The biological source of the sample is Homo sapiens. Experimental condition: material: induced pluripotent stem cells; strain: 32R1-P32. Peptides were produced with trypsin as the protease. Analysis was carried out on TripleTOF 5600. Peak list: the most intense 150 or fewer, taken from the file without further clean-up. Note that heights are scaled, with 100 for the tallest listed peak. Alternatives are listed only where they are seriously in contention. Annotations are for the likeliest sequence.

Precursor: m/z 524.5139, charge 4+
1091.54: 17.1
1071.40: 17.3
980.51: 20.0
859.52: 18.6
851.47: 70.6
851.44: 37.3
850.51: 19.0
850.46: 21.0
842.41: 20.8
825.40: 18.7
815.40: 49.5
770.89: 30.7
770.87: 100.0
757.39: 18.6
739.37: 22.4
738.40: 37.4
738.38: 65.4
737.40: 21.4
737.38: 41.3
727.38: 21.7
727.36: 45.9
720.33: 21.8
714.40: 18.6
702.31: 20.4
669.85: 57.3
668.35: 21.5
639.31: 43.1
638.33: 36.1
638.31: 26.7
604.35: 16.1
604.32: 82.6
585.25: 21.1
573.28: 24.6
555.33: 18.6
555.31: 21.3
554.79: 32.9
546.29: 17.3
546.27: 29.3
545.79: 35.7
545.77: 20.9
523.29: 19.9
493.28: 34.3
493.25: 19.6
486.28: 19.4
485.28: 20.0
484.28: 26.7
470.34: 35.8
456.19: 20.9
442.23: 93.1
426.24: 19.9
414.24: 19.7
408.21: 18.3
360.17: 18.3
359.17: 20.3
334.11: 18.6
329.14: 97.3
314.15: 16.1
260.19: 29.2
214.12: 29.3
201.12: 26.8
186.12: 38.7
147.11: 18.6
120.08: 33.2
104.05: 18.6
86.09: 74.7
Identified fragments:
* 260.19 = y2 +LK
* 470.34 = y4 +PI
* 714.40 = y6 +DE
* 851.47 = y7 +H
* 426.24 = y7(2+)
* 980.51 = y8 +E
* 554.79 = y9(2+) +Q
* 604.32 = y10(2+) +V
* 669.85 = y11(2+) +M
* 727.36 = y12(2+) +D
* 770.87 = y13(2+) +S
* 214.12 = b2 +NV
* 329.14 = b3 +D
* 442.23 = b4 +L
* 555.31 = b5 +L
* 757.39 = b7 +SD
* 1091.54 = y9-17
* 545.79 = y9-18(2+)
* 546.27 = y9-17(2+)
* 739.37 = b7-18
* 186.12 = a2
* 414.24 = a4
* 334.11 = int(SDM)
* 86.09 = immonium L/I
* 104.05 = immonium M
* 546.29 = y9-18(2+) M+1
Assignment: NVDLLSDMVQEHDEPILK
Confidence: 99%
Modifications: none; Calculated monoisotopic mass: 2094.0303 Da; Precursor error: -1.8 ppm; Share of listed intensity explained: 51%; Protein's organism: Homo sapiens